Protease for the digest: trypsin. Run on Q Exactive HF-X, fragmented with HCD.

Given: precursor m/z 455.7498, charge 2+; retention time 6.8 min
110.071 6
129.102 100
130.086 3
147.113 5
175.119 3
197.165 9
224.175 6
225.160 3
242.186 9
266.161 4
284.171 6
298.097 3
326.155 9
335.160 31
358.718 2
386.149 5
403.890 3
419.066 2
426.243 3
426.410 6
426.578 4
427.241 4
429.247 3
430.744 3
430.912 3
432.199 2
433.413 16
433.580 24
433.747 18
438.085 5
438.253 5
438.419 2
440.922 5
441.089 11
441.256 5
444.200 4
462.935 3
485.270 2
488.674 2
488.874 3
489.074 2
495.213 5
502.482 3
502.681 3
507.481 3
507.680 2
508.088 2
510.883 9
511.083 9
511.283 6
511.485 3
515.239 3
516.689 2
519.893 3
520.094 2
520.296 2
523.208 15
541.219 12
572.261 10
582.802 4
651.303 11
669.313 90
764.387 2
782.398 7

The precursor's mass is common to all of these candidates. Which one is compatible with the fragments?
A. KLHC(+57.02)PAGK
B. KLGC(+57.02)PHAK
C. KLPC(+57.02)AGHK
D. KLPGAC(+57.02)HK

(D)
How many b and y ions does each candidate match? 6 for A, 6 for B, 8 for C and 10 for D.

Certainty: 0.99
Assigned peaks: 147.113 is y1 +K; 284.171 is y2 +H; 444.200 is y3 +C(+57.02); 515.239 is y4 +A; 572.261 is y5 +G; 669.313 is y6 +P; 335.160 is y6^2+; 782.398 is y7 +L; 242.186 is b2 +KL; 764.387 is b7; 129.102 is y1-H2O; 130.086 is y1-NH3; 266.161 is y2-H2O; 224.175 is b2-H2O; 225.160 is b2-NH3; 386.149 is int(PGAC(+57.02)); 523.208 is int(PGAC(+57.02)H); 110.071 is imm. H